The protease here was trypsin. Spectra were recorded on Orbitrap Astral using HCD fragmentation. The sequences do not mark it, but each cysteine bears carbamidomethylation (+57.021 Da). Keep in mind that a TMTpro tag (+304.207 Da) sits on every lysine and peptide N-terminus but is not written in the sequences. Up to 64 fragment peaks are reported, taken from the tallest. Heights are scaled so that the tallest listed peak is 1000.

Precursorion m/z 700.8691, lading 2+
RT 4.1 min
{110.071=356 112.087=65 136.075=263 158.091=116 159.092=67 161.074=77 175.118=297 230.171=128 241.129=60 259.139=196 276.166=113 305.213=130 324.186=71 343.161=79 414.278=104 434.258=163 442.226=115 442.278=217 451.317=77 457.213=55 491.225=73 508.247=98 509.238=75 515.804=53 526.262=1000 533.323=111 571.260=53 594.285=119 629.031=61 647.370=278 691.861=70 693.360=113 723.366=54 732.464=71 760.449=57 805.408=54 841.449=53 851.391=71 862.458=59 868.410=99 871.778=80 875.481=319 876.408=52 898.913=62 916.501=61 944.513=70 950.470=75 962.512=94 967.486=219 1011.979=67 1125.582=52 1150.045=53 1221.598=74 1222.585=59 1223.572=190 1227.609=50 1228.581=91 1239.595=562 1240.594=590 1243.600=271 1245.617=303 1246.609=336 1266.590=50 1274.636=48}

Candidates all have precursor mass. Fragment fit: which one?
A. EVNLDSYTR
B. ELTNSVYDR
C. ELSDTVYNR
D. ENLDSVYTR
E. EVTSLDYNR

A, EVNLDSYTR.

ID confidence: secure
What each peak is: y1 175.12, y2 276.17, y4 526.26, y7 868.41, y8 967.49, b1 434.26, b2 533.32, b3 647.37, b4 760.45, b5 875.48, b6 962.51, b7 1125.58, y1-NH3 158.09, y2-NH3 259.14, y4-H2O 508.25, y4-NH3 509.24, y7-NH3 851.39, y8-NH3 950.47, b6-H2O 944.51, precursor-H2O^2 691.86, NLD internal 343.16, immonium R-NH3 112.09, immonium Y 136.08, tag ion 305.21